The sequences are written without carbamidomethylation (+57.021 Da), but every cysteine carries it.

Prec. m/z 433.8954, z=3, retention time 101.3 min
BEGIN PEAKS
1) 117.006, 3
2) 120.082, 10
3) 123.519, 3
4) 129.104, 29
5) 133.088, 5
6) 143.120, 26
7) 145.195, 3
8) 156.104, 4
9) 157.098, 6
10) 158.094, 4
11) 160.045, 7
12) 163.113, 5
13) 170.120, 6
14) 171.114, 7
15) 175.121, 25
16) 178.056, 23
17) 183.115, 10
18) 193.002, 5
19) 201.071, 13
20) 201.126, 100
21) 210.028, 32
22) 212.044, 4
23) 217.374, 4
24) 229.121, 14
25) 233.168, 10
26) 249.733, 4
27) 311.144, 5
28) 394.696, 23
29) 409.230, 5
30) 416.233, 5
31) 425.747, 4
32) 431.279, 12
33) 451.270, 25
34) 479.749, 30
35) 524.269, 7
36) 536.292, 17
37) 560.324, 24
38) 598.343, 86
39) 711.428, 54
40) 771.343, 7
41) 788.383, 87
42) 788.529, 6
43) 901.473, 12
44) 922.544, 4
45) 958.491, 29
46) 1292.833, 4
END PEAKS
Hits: unassigned

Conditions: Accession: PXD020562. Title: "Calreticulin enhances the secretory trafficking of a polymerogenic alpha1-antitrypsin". Organism of origin: Homo sapiens. Sample details: strain: Huh7.5; material: hepatoma cells; treatment: transfected with eYFP-ATZ; extract: GFP-Trap pull-down of eYFP-ATZ. Enzyme: trypsin. The experiment used HCD for fragmentation.